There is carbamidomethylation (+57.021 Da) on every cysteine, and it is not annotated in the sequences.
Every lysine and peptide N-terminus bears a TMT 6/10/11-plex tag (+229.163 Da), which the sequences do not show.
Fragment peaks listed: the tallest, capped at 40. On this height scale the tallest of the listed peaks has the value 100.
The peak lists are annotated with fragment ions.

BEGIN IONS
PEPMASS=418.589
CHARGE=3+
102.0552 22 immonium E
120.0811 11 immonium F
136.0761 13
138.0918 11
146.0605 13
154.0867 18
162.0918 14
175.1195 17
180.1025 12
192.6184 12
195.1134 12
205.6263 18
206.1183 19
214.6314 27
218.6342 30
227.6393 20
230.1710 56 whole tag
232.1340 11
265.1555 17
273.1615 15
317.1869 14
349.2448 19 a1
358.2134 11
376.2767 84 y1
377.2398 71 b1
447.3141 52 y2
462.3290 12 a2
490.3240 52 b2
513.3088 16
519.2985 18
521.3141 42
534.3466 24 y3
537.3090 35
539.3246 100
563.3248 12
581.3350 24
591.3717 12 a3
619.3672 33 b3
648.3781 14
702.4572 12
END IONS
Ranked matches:
1. FIETSAK	leaning
2. FLETSAK	doubtful
The sequence fits with Ile and with Leu.

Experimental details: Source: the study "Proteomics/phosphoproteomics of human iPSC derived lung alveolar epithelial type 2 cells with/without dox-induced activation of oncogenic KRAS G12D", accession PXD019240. Taxon: Homo sapiens. The enzyme used for digestion was trypsin. Instrument used: Q Exactive HF-X. Where isotope peaks gave a fragment's charge, it was converted to its singly charged m/z.